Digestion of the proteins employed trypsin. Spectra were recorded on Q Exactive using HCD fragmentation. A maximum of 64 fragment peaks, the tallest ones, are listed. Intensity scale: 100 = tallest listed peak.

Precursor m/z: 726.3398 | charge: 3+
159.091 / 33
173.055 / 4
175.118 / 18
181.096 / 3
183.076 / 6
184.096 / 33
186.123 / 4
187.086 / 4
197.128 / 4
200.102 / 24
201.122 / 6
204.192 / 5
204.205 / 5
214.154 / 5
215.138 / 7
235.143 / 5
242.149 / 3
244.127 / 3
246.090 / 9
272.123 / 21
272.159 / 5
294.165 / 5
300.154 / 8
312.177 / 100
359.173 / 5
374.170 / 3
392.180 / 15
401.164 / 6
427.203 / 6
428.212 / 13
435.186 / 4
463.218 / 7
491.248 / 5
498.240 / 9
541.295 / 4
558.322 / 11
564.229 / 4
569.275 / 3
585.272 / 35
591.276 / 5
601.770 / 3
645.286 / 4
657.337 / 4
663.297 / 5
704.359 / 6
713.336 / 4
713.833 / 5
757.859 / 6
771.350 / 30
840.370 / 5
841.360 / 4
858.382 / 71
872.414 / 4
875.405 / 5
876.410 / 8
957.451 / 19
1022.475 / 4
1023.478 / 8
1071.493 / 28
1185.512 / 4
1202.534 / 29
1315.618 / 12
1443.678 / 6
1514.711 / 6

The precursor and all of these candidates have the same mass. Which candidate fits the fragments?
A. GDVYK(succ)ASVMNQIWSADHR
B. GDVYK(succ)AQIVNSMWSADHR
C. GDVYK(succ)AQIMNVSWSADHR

(C)

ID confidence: 0.90
Fragment assignments: 175.118 [y1 +R], 312.177 [y2 +H], 427.203 [y3 +D], 498.240 [y4 +A], 585.272 [y5 +S], 771.350 [y6 +W], 858.382 [y7 +S], 957.451 [y8 +V], 1071.493 [y9 +N], 1202.534 [y10 +M], 601.770 [y10²⁺], 1315.618 [y11 +I], 1443.678 [y12 +Q], 1514.711 [y13 +A], 757.859 [y13²⁺], 173.055 [b2 +GD], 272.123 [b3 +V], 435.186 [b4 +Y], 663.297 [b5 +K(succ)], 294.165 [y2-H2O], 840.370 [y7-H2O], 841.360 [y7-NH3], 1185.512 [y10-NH3], 713.336 [y12-H2O²⁺], 713.833 [y12-NH3²⁺], 645.286 [b5-H2O], 244.127 [a3], 200.102 [internal AQ], 214.154 [internal QI-CO], 242.149 [internal QI], 246.090 [internal MN], 272.159 [internal K(succ)A-CO], 300.154 [internal K(succ)A], 359.173 [internal IMN], 392.180 [internal YK(succ)], 428.212 [internal K(succ)AQ], 463.218 [internal YK(succ)A], 491.248 [internal VYK(succ)], 541.295 [internal K(succ)AQI], 591.276 [internal YK(succ)AQ], 159.091 [immonium W]